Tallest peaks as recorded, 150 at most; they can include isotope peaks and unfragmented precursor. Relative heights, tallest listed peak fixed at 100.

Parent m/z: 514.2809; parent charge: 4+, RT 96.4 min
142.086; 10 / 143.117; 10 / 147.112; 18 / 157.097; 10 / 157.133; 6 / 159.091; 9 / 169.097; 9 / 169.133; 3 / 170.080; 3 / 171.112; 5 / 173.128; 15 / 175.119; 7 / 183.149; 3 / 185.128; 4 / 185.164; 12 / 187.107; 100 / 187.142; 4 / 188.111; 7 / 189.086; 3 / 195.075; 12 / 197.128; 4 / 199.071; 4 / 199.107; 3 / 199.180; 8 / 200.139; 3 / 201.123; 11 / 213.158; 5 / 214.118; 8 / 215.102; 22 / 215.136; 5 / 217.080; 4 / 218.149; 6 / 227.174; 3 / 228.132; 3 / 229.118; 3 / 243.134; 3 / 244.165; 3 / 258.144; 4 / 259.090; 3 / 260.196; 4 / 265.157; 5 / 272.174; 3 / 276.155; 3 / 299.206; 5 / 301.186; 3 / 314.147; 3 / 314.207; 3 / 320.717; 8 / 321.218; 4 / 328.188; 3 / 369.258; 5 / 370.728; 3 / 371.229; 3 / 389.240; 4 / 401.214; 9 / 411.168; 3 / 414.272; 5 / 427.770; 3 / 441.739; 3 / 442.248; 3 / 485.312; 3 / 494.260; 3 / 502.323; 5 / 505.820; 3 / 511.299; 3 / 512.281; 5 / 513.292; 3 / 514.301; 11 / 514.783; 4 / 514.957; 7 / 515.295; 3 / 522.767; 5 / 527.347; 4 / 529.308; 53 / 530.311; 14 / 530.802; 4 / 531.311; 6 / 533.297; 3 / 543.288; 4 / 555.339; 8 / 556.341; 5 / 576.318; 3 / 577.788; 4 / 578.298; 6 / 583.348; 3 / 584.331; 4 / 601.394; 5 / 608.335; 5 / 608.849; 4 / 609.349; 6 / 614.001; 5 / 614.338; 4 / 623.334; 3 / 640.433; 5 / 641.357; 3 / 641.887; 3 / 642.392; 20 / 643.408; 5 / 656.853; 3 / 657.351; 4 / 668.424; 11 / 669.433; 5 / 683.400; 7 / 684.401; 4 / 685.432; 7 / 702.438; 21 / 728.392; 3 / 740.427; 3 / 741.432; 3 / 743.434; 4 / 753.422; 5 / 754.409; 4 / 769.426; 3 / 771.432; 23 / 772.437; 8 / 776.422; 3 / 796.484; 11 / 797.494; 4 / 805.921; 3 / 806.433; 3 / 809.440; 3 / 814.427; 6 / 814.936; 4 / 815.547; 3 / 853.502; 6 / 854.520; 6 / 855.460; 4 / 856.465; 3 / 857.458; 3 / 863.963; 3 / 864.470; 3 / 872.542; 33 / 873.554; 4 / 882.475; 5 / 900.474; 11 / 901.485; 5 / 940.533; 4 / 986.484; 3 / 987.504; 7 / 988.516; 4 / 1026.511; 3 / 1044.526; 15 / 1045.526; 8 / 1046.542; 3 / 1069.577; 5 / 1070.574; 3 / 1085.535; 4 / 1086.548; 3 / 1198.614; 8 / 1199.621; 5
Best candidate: DVLVRWLQGSQ(+0.98)ELPREK (prob. 99%)
PTMs: deamidation on Q11
Monoisotopic mass: 2053.0956 Da
Precursor error: -0.6 ppm
Share of listed intensity explained: 48%
Cleavages seen: 13 of 16
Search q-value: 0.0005
Fragment annotation: 147.112 (y1); 159.091 (W immonium); 185.164 (int. VL-28); 187.107 (a2); 188.111 (a2 M+1); 189.086 (int. SQ(+0.98)-28); 199.071 (int. SQ(+0.98)-18); 213.158 (int. VL); 215.102 (b2); 215.136 (int. EL-28); 217.080 (int. SQ(+0.98)); 243.134 (int. EL); 258.144 (y2-18); 259.090 (int. Q(+0.98)E); 265.157 (y4^2); 276.155 (y2); 328.188 (b3); 369.258 (int. LVR); 441.739 (y7-18^2); 494.260 (y8^2); 511.299 (y4-18); 512.281 (y4-17); 522.767 (y9^2); 529.308 (y4); 530.311 (y4 M+1); 531.311 (y4 M+2); 543.288 (y13^3); 555.339 (int. LVRW); 556.341 (int. LVRW M+1); 577.788 (y10-18^2); 583.348 (b5); 584.331 (int. RWLQ); 614.001 (y15^3); 614.338 (y15^3 M+1); 642.392 (y5); 741.432 (a6); 753.422 (y6-18); 754.409 (y6-17); 769.426 (b6); 771.432 (y6); 772.437 (y6 M+1); 805.921 (y13-17^2); 814.427 (y13^2); 814.936 (y13^2 M+1); 863.963 (y14^2); 864.470 (y14^2 M+1); 900.474 (y7); 901.485 (y7 M+1); 987.504 (y8); 988.516 (y8 M+1); 1026.511 (y9-18); 1044.526 (y9); 1045.526 (y9 M+1)

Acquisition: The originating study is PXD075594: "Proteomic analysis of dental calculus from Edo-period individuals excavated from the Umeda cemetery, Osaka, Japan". The digesting enzyme was trypsin. The fragmentation method was HCD, and the measurements were made on Q Exactive Plus.